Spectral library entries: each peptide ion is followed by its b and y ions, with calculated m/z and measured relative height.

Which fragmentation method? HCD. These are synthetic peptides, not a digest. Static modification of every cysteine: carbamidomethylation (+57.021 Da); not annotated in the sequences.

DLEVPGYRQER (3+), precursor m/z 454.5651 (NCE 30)
#1 mz = 175.119; I = 6.7; label = y1
#2 mz = 229.118; I = 15.6; label = b2
#3 mz = 358.161; I = 5.7; label = b3
#4 mz = 376.196; I = 0.3; label = y5++
#5 mz = 404.707; I = 2.2; label = y6++
#6 mz = 432.220; I = 2.4; label = y3
#7 mz = 453.233; I = 56.8; label = y7++
#8 mz = 457.229; I = 0.5; label = b4
#9 mz = 502.767; I = 45.0; label = y8++
#10 mz = 567.289; I = 100.0; label = y9++
#11 mz = 623.831; I = 1.6; label = y10++
#12 mz = 905.459; I = 1.9; label = y7

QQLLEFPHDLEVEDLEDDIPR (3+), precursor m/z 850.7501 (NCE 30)
#1 mz = 175.119; I = 22.6; label = y1
#2 mz = 257.124; I = 53.8; label = b2
#3 mz = 272.172; I = 69.1; label = y2
#4 mz = 370.208; I = 21.9; label = b3
#5 mz = 385.256; I = 69.0; label = y3
#6 mz = 500.283; I = 41.1; label = y4
#7 mz = 615.310; I = 62.3; label = y5
#8 mz = 744.352; I = 91.1; label = y6
#9 mz = 847.897; I = 55.0; label = y14++
#10 mz = 857.436; I = 58.3; label = y7
#11 mz = 896.423; I = 100.0; label = y15++
#12 mz = 969.958; I = 49.2; label = y16++
#13 mz = 972.463; I = 84.6; label = y8
#14 mz = 1025.984; I = 34.7; label = b17++
#15 mz = 1034.479; I = 42.4; label = y17++
#16 mz = 1083.497; I = 19.1; label = b18++
#17 mz = 1091.021; I = 46.0; label = y18++
#18 mz = 1101.506; I = 93.7; label = y9
#19 mz = 1147.563; I = 61.3; label = y19++
#20 mz = 1200.574; I = 66.9; label = y10
#21 mz = 1329.617; I = 41.2; label = y11
#22 mz = 1442.701; I = 27.1; label = y12
#23 mz = 1557.728; I = 10.4; label = y13

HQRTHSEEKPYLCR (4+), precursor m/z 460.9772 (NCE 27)
#1 mz = 175.119; I = 11.3; label = y1
#2 mz = 330.670; I = 9.1; label = b5++
#3 mz = 335.150; I = 23.2; label = y2
#4 mz = 354.679; I = 100.0; label = y5++
#5 mz = 374.186; I = 15.9; label = b6++
#6 mz = 378.520; I = 8.4; label = b9+++
#7 mz = 410.871; I = 28.6; label = b10+++
#8 mz = 438.707; I = 32.7; label = b7++
#9 mz = 440.212; I = 12.1; label = y10+++
#10 mz = 448.234; I = 69.2; label = y3
#11 mz = 465.225; I = 9.9; label = b11+++
#12 mz = 502.920; I = 8.2; label = b12+++
#13 mz = 503.228; I = 78.7; label = b8++
#14 mz = 525.928; I = 14.5; label = y12+++
#15 mz = 567.276; I = 75.9; label = b9++
#16 mz = 568.614; I = 71.1; label = y13+++
#17 mz = 591.285; I = 17.6; label = y9++
#18 mz = 611.297; I = 61.4; label = y4
#19 mz = 660.332; I = 9.8; label = b5
#20 mz = 708.350; I = 86.8; label = y5
#21 mz = 1005.450; I = 12.9; label = b8

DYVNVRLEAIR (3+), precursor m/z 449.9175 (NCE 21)
#1 mz = 175.119; I = 0.7; label = y1
#2 mz = 279.098; I = 14.3; label = b2
#3 mz = 288.203; I = 0.2; label = y2
#4 mz = 301.187; I = 0.1; label = y5++
#5 mz = 359.240; I = 1.1; label = y3
#6 mz = 374.193; I = 0.3; label = b6++
#7 mz = 378.166; I = 1.7; label = b3
#8 mz = 379.238; I = 2.7; label = y6++
#9 mz = 428.772; I = 4.5; label = y7++
#10 mz = 485.793; I = 44.9; label = y8++
#11 mz = 488.283; I = 0.6; label = y4
#12 mz = 492.209; I = 0.3; label = b4
#13 mz = 495.256; I = 0.3; label = b8++
#14 mz = 535.327; I = 100.0; label = y9++
#15 mz = 591.277; I = 0.1; label = b5
#16 mz = 601.367; I = 0.7; label = y5
#17 mz = 616.859; I = 1.5; label = y10++
#18 mz = 747.378; I = 0.1; label = b6

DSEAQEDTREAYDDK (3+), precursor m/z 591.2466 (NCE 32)
#1 mz = 147.113; I = 38.8; label = y1
#2 mz = 189.087; I = 7.3; label = y3++
#3 mz = 203.066; I = 24.8; label = b2
#4 mz = 262.140; I = 57.4; label = y2
#5 mz = 332.109; I = 15.1; label = b3
#6 mz = 377.167; I = 10.6; label = y3
#7 mz = 403.146; I = 6.6; label = b4
#8 mz = 499.233; I = 30.0; label = y8++
#9 mz = 540.230; I = 10.2; label = y4
#10 mz = 556.746; I = 15.4; label = y9++
#11 mz = 611.267; I = 15.4; label = y5
#12 mz = 621.268; I = 40.4; label = y10++
#13 mz = 685.297; I = 52.6; label = y11++
#14 mz = 720.815; I = 100.0; label = y12++
#15 mz = 785.337; I = 37.9; label = y13++
#16 mz = 997.458; I = 5.2; label = y8

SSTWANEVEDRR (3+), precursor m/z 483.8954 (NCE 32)
#1 mz = 166.114; I = 7.3; label = y2++
#2 mz = 175.071; I = 11.3; label = b2
#3 mz = 175.119; I = 12.2; label = y1
#4 mz = 223.627; I = 3.8; label = y3++
#5 mz = 276.119; I = 0.4; label = b3
#6 mz = 331.220; I = 24.9; label = y2
#7 mz = 337.683; I = 7.0; label = y5++
#8 mz = 402.204; I = 3.6; label = y6++
#9 mz = 446.247; I = 2.8; label = y3
#10 mz = 459.225; I = 22.0; label = y7++
#11 mz = 494.744; I = 100.0; label = y8++
#12 mz = 575.290; I = 2.3; label = y4
#13 mz = 587.784; I = 89.5; label = y9++
#14 mz = 638.307; I = 60.7; label = y10++
#15 mz = 674.358; I = 1.9; label = y5
#16 mz = 681.823; I = 11.6; label = y11++
#17 mz = 803.401; I = 0.7; label = y6
#18 mz = 917.444; I = 0.6; label = y7
#19 mz = 988.481; I = 1.3; label = y8

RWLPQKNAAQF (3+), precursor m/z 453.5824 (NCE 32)
#1 mz = 166.086; I = 96.2; label = y1
#2 mz = 343.188; I = 14.1; label = b2
#3 mz = 456.272; I = 100.0; label = b3
#4 mz = 462.264; I = 10.9; label = b7++
#5 mz = 497.783; I = 15.8; label = b8++
#6 mz = 533.301; I = 10.1; label = b9++
#7 mz = 678.357; I = 4.3; label = y6
#8 mz = 681.383; I = 40.2; label = b5
#9 mz = 809.478; I = 10.3; label = b6

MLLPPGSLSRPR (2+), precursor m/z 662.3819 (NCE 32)
#1 mz = 175.119; I = 9.4; label = y1
#2 mz = 245.132; I = 27.4; label = b2
#3 mz = 272.172; I = 4.6; label = y2
#4 mz = 358.214; I = 3.7; label = y6++
#5 mz = 358.216; I = 3.7; label = b3
#6 mz = 435.251; I = 14.3; label = y8++
#7 mz = 455.269; I = 1.8; label = b4
#8 mz = 483.778; I = 100.0; label = y9++
#9 mz = 515.305; I = 2.0; label = y4
#10 mz = 540.320; I = 11.9; label = y10++
#11 mz = 596.862; I = 1.6; label = y11++
#12 mz = 772.442; I = 2.2; label = y7
#13 mz = 869.495; I = 12.5; label = y8
#14 mz = 966.548; I = 24.3; label = y9
#15 mz = 1079.632; I = 1.9; label = y10

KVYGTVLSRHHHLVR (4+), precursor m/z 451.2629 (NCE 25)
#1 mz = 175.119; I = 4.9; label = y1
#2 mz = 228.171; I = 4.2; label = b2
#3 mz = 262.669; I = 28.4; label = y4++
#4 mz = 274.187; I = 3.2; label = y2
#5 mz = 331.198; I = 15.2; label = y5++
#6 mz = 385.560; I = 7.1; label = y9+++
#7 mz = 387.271; I = 14.3; label = y3
#8 mz = 418.583; I = 2.0; label = y10+++
#9 mz = 426.907; I = 2.8; label = b11+++
#10 mz = 448.255; I = 1.7; label = b4
#11 mz = 452.265; I = 2.6; label = y11+++
#12 mz = 471.272; I = 9.0; label = y12+++
#13 mz = 472.593; I = 9.9; label = b12+++
#14 mz = 477.778; I = 2.9; label = y7++
#15 mz = 521.294; I = 16.7; label = y8++
#16 mz = 524.330; I = 7.3; label = y4
#17 mz = 525.627; I = 100.0; label = y13+++
#18 mz = 549.303; I = 6.0; label = b5
#19 mz = 558.650; I = 66.2; label = y14+++
#20 mz = 571.327; I = 7.1; label = b10++
#21 mz = 577.836; I = 23.6; label = y9++
#22 mz = 627.371; I = 5.6; label = y10++
#23 mz = 639.857; I = 14.8; label = b11++
#24 mz = 648.372; I = 3.5; label = b6
#25 mz = 677.894; I = 3.4; label = y11++
#26 mz = 706.405; I = 19.0; label = y12++
#27 mz = 787.937; I = 5.2; label = y13++

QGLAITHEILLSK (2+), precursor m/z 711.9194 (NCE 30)
#1 mz = 147.113; I = 42.7; label = y1
#2 mz = 186.087; I = 24.5; label = b2
#3 mz = 234.145; I = 84.3; label = y2
#4 mz = 299.171; I = 53.1; label = b3
#5 mz = 347.229; I = 32.6; label = y3
#6 mz = 370.208; I = 30.0; label = b4
#7 mz = 420.253; I = 5.0; label = y7++
#8 mz = 425.725; I = 3.1; label = b8++
#9 mz = 460.313; I = 23.9; label = y4
#10 mz = 470.777; I = 15.7; label = y8++
#11 mz = 482.267; I = 3.2; label = b9++
#12 mz = 483.293; I = 3.6; label = b5
#13 mz = 527.319; I = 10.7; label = y9++
#14 mz = 538.809; I = 3.8; label = b10++
#15 mz = 562.837; I = 14.6; label = y10++
#16 mz = 573.397; I = 13.6; label = y5
#17 mz = 619.379; I = 10.3; label = y11++
#18 mz = 647.890; I = 20.8; label = y12++
#19 mz = 702.440; I = 18.3; label = y6
#20 mz = 839.499; I = 45.5; label = y7
#21 mz = 940.546; I = 100.0; label = y8
#22 mz = 963.526; I = 15.4; label = b9
#23 mz = 1053.630; I = 39.0; label = y9
#24 mz = 1076.610; I = 16.2; label = b10
#25 mz = 1124.667; I = 45.0; label = y10
#26 mz = 1189.694; I = 10.5; label = b11
#27 mz = 1237.751; I = 4.0; label = y11
#28 mz = 1276.726; I = 4.5; label = b12

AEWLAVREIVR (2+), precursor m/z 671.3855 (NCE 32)
#1 mz = 175.119; I = 50.0; label = y1
#2 mz = 201.087; I = 8.3; label = b2
#3 mz = 274.187; I = 1.7; label = y2
#4 mz = 387.166; I = 27.3; label = b3
#5 mz = 387.271; I = 14.0; label = y3
#6 mz = 421.764; I = 1.7; label = y7++
#7 mz = 478.306; I = 4.0; label = y8++
#8 mz = 500.250; I = 8.4; label = b4
#9 mz = 516.314; I = 7.2; label = y4
#10 mz = 571.346; I = 100.0; label = y9++
#11 mz = 635.867; I = 1.4; label = y10++
#12 mz = 670.356; I = 3.6; label = b6
#13 mz = 842.521; I = 4.3; label = y7
#14 mz = 955.500; I = 16.1; label = b8
#15 mz = 1068.584; I = 11.2; label = b9
#16 mz = 1167.652; I = 31.9; label = b10